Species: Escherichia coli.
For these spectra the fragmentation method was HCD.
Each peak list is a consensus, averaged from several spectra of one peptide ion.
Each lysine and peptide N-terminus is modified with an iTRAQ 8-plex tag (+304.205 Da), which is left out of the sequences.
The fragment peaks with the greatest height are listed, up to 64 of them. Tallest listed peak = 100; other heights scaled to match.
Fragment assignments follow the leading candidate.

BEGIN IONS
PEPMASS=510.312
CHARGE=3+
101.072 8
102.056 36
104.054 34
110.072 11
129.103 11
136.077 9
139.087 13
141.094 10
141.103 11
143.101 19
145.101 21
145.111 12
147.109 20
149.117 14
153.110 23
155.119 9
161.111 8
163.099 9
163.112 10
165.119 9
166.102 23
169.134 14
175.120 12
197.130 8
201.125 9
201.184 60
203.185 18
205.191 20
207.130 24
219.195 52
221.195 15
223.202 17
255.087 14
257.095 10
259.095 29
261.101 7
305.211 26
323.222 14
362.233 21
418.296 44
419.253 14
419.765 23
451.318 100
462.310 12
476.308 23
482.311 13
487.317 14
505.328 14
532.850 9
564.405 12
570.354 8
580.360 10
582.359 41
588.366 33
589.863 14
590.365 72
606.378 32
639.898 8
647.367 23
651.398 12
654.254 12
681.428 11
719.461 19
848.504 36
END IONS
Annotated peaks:
m/z 102.056: imm E
m/z 104.054: imm M
m/z 305.211: whole tag
m/z 418.296: b1
m/z 451.318: y1
m/z 487.317: b2-H2O
m/z 505.328: b2
m/z 582.359: y2
m/z 588.366: b3-H2O
m/z 606.378: b3
m/z 681.428: y3
m/z 719.461: b4
m/z 848.504: b5
Call: LSTLEVMK
Match confidence: firm, 99%
Source protein: Pyridoxine/pyridoxamine 5'-phosphate oxidase (pdxH, P0AFI7); Protein positions: 121-128; Organism: Escherichia coli